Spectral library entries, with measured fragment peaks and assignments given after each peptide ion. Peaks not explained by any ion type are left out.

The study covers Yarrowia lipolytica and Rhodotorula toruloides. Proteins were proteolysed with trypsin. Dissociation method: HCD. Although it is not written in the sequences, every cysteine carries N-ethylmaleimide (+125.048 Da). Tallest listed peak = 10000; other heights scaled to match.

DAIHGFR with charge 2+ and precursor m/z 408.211
• (110.070,3408) [H immonium]
• (158.092,229) [y1-NH3]
• (159.075,2288) [a2]
• (175.118,1294) [y1]
• (187.070,1505) [b2]
• (195.086,477) [internal-HG]
• (223.153,172) [internal-IH-CO]
• (251.149,542) [internal-IH]
• (258.636,10000) [y4²⁺]
• (315.178,2532) [y5²⁺]
• (322.186,653) [y2]
• (342.157,228) [internal-HGF]
• (350.697,961) [y6²⁺]
• (362.182,221) [y3-NH3]
• (379.207,6777) [y3]
• (399.202,374) [precursor-H2O²⁺]
• (399.697,301) [precursor-NH3²⁺]
• (437.210,367) [b4]
• (499.241,609) [y4-NH3]
• (516.266,9683) [y4]
• (629.350,2052) [y5]
Assignment confidence: 0.99

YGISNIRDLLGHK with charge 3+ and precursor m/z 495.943
• (110.070,247) [H immonium]
• (129.101,125) [y1-H2O]
• (136.074,3977) [Y immonium]
• (147.111,215) [y1]
• (193.096,296) [a2]
• (221.091,819) [b2]
• (284.170,126) [y2]
• (341.192,155) [y3]
• (422.582,125) [y11³⁺]
• (476.289,168) [y8²⁺]
• (489.939,350) [precursor-H2O³⁺]
• (490.267,712) [precursor-NH3³⁺]
• (533.311,356) [y9²⁺]
• (567.360,146) [y5]
• (567.821,633) [y10-H2O²⁺]
• (576.826,3848) [y10²⁺]
• (624.364,532) [y11-H2O²⁺]
• (633.368,3196) [y11²⁺]
• (652.873,1295) [y12-H2O²⁺]
• (661.879,10000) [y12²⁺]
• (1202.651,122) [b11]
Assignment confidence: 0.99

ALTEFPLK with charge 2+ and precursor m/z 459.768
• (129.101,368) [y1-H2O]
• (130.085,306) [y1-NH3]
• (147.112,836) [y1]
• (157.132,6519) [a2]
• (183.148,263) [internal-PL-CO]
• (185.127,1827) [b2]
• (187.143,113) [internal-LT-CO]
• (197.127,335) [internal-LT-H2O]
• (203.101,268) [internal-TE-CO]
• (211.143,239) [internal-PL]
• (213.086,156) [internal-TE-H2O]
• (215.138,167) [internal-LT]
• (231.096,538) [internal-TE]
• (260.196,246) [y2]
• (268.164,124) [b3-H2O]
• (286.175,250) [b3]
• (339.238,211) [y3-H2O]
• (357.248,3108) [y3]
• (358.211,145) [internal-FPL]
• (358.701,346) [y6-H2O²⁺]
• (367.707,340) [y6²⁺]
• (378.165,216) [internal-TEF]
• (397.207,169) [b4-H2O]
• (415.243,1049) [y7-H2O²⁺]
• (424.249,190) [y7²⁺]
• (450.762,2769) [precursor-H2O²⁺]
• (475.218,225) [internal-TEFP]
• (486.307,147) [y4-H2O]
• (504.317,2603) [y4]
• (544.276,399) [b5-H2O]
• (615.349,280) [y5-H2O]
• (633.359,1360) [y5]
• (641.328,163) [b6-H2O]
• (716.396,231) [y6-H2O]
• (734.407,10000) [y6]
• (754.411,226) [b7-H2O]
• (829.479,262) [y7-H2O]
• (847.489,399) [y7]
Assignment confidence: 0.99